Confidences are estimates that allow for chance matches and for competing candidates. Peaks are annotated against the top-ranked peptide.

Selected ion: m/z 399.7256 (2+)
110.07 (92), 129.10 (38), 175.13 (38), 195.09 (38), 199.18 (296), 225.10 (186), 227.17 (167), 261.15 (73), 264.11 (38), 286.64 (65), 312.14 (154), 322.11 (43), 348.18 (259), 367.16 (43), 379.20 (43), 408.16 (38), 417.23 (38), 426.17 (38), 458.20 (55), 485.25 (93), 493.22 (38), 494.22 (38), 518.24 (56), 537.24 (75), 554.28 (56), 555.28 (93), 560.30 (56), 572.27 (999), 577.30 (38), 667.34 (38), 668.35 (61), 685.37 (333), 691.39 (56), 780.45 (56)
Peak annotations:
110.07	immonium H
129.10	y1-H2O
199.18	a2
225.10	internal SH
227.17	b2
286.64	y5++
348.18	y3
485.25	y4
554.28	y5-H2O
572.27	y5
667.34	y6-H2O
668.35	y6-NH3
685.37	y6
Peptide: IISHSNK (very likely, 95%)
PTMs: none; Formula: C34H59N11O11; Calculated monoisotopic mass: 797.4396 Da; Precursor mass error: -3.6 ppm; Bonds covered: 4 of 6; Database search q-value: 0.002; Taxon: Mus musculus

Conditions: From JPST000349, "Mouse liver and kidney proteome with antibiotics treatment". Source organism: Mus musculus. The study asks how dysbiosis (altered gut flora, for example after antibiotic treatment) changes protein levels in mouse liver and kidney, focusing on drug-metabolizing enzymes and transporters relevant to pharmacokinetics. Sample details: material: kidney. Protein digestion was performed with trypsin. Run on TripleTOF 5600.